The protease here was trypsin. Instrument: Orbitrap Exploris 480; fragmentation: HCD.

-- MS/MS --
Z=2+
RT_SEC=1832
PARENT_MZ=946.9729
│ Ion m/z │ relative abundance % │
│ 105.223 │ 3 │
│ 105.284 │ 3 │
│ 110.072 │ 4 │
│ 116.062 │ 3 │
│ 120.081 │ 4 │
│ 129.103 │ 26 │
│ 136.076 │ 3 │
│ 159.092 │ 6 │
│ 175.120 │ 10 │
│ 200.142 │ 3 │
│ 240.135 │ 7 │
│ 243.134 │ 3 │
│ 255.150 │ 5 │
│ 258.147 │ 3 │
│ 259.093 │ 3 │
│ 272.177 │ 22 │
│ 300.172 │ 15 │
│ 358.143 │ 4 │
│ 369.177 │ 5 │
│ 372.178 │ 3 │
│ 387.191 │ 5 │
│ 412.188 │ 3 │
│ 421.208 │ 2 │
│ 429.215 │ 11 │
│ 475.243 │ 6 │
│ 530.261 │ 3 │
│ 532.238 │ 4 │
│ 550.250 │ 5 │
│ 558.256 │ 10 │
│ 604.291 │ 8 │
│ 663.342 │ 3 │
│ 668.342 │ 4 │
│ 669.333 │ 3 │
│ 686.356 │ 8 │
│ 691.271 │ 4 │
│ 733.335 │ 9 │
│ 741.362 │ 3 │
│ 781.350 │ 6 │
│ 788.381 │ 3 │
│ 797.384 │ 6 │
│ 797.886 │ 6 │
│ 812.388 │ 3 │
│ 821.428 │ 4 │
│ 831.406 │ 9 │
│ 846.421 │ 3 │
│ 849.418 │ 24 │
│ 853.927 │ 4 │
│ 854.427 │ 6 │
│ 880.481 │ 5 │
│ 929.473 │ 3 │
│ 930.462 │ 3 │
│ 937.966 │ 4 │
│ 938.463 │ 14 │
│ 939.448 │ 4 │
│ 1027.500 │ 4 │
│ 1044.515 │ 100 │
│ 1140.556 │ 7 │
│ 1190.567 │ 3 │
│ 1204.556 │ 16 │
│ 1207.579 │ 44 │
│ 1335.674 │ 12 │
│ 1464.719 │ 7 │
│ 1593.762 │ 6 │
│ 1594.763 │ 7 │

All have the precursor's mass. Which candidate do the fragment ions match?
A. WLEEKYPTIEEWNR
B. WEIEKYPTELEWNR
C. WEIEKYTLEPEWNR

A; WLEEKYPTIEEWNR.

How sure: firm
Interpreted peaks:
- 136.076: immonium Y
- 159.092: immonium W
- 175.120: y1
- 240.135: internal EK-H2O
- 243.134: internal LE
- 258.147: internal EK
- 259.093: internal EE
- 272.177: a2
- 300.172: b2
- 369.177: internal EEK-H2O
- 372.178: internal LEE
- 387.191: internal EEK
- 421.208: internal EKY
- 429.215: b3
- 475.243: y3
- 530.261: a4
- 550.250: internal EEKY
- 558.256: b4
- 604.291: y4
- 668.342: y10++
- 669.333: b5-NH3
- 686.356: b5
- 733.335: y5
- 788.381: y12-H2O++
- 797.384: y12++
- 797.886: y12++ isotope
- 821.428: a6
- 831.406: b6-H2O
- 846.421: y6
- 849.418: b6
- 853.927: y13++
- 854.427: y13++ isotope
- 937.966: parent-H2O++
- 1044.515: y8
- 1207.579: y9
- 1335.674: y10
- 1464.719: y11
- 1593.762: y12
- 1594.763: y12 isotope